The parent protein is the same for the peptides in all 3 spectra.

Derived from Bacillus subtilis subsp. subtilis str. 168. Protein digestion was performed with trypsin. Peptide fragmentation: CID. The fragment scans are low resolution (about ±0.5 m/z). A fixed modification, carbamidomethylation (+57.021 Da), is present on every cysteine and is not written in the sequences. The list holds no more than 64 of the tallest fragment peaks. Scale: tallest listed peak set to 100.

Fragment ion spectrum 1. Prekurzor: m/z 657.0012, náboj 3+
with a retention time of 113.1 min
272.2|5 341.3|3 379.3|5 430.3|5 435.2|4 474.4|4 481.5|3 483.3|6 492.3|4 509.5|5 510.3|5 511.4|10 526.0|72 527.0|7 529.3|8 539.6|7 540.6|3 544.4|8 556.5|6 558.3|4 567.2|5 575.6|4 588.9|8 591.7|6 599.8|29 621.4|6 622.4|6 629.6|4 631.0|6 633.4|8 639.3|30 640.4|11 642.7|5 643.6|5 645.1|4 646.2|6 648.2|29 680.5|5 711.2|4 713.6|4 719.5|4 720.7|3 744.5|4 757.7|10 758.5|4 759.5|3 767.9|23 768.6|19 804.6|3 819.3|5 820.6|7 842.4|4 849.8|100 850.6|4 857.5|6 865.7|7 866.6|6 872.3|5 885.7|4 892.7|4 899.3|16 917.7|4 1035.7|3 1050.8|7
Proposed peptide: GDVYNEDVKEYLNGIIK [99%]
Peaks accounted for:
272.2,b3
430.3,y4
435.2,b4
544.4,y5
588.9,y10^2+
599.8,y15^3+
639.3,y6-H2O
640.4,y6-H2O iso1
648.2,b11-H2O^2+ or b11-NH3^2+
767.9,y13^2+
820.6,y7
849.8,y14^2+
899.3,y15^2+

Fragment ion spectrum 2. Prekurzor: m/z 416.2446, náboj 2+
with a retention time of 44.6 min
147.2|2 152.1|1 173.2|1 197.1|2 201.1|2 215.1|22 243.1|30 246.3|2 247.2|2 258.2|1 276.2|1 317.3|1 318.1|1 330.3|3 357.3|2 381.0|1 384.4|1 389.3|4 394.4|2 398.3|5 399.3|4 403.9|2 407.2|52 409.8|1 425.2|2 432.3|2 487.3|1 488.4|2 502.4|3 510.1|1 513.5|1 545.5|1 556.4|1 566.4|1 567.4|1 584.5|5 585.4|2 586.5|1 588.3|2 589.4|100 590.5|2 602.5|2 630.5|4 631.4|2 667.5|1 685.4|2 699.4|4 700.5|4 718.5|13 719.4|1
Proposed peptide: LESLIEK [98%]
Peaks accounted for:
147.2,y1
215.1,a2
243.1,b2
330.3,b3
389.3,y3
407.2,prec-H2O^2+
502.4,y4
589.4,y5
590.5,y5 iso1
718.5,y6
719.4,y6 iso1

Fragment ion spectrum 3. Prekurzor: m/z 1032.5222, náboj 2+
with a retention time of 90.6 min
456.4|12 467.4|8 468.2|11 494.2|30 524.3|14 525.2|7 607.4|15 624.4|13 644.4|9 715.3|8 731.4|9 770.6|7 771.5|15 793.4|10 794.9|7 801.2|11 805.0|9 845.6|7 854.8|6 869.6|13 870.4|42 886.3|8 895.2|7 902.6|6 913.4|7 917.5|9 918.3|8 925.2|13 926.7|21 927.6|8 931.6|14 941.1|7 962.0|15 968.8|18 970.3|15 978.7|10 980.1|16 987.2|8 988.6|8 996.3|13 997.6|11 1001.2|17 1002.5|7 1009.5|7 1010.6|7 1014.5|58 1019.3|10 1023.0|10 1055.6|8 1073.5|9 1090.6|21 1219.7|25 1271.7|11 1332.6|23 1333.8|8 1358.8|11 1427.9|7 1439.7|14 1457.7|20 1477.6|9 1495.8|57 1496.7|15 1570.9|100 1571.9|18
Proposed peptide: IVNEIYLECHSVLPYSK [90%]
Peaks accounted for:
456.4,b4
494.2,y4
607.4,y5
715.3,b6-NH3
793.4,y7
805.0,y13^2+
845.6,b7
869.6,y14^2+
926.7,y15^2+
1090.6,y9
1219.7,y10
1271.7,b10
1332.6,y11
1333.8,y11 iso1
1358.8,b11
1439.7,b12-H2O
1457.7,b12
1495.8,y12
1496.7,y12 iso1
1570.9,b13
1571.9,b13 iso1

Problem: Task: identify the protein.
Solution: Uncharacterized metallophosphoesterase-like protein YydB (yydB, Q45600).

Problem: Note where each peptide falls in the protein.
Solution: GDVYNEDVKEYLNGIIK (53-69), LESLIEK (317-323), IVNEIYLECHSVLPYSK (434-450).

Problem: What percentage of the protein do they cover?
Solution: Of the 481 residues in the protein, the peptides cover 41, or 9%.